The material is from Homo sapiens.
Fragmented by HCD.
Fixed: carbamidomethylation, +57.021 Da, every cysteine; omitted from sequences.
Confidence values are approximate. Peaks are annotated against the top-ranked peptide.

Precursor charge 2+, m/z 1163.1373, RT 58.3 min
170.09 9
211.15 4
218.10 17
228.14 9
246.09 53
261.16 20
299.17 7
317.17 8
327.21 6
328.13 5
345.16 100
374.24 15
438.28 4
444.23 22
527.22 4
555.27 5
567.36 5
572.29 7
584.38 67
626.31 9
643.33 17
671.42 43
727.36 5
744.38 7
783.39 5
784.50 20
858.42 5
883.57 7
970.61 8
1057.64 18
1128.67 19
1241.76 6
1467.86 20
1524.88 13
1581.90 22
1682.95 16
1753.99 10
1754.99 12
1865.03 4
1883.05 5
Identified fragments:
261.16	y2
374.24	y3
584.38	y5
671.42	y6
784.50	y7
883.57	y8
970.61	y9
1057.64	y10
1128.67	y11
1241.76	y12
1467.86	y14
1524.88	y15
1581.90	y16
1682.95	y17
1753.99	y18
246.09	b2
345.16	b3
444.23	b4
572.29	b5
643.33	b6
744.38	b7
858.42	b9
567.36	y5-NH3
1865.03	y19-NH3
328.13	b3-NH3
626.31	b6-NH3
727.36	b7-NH3
783.39	b8-H2O
218.10	a2
317.17	a3
211.15	int. PL
228.14	int. VQ
299.17	int. VQA
327.21	int. VVQ
438.28	int. PLLN
1754.99	y18 isotope
Proposed peptide: NMVVQATGGPELASSVLSPLLNK
Posterior probability: 99%
Could also be: none in contention
Elemental formula: C101H173N27O33S; Monoisotopic mass: 2324.2410 Da; Protein match: Epidermal growth factor receptor kinase substrate 8 (EPS8, Q12929); Taxon: Homo sapiens